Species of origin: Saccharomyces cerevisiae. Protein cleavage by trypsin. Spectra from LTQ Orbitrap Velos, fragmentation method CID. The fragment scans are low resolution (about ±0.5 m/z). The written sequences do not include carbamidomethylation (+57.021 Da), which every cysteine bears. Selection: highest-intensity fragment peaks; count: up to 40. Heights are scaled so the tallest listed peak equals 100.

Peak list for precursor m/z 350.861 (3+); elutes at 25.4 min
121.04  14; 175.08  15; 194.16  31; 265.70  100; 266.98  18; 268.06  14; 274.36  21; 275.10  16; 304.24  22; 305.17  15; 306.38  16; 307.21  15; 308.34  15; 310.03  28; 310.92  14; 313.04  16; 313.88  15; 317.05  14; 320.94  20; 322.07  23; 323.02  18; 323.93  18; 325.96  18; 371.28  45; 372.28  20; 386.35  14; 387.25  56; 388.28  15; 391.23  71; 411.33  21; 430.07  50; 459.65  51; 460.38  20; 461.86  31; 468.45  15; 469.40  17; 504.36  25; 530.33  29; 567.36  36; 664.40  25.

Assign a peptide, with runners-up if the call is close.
{"KRFDLSER": "high, 99%"}

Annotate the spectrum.
175.08  y1
274.36  b4++
304.24  y2
391.23  y3
430.07  b7-H2O++
461.86  y7++
504.36  y4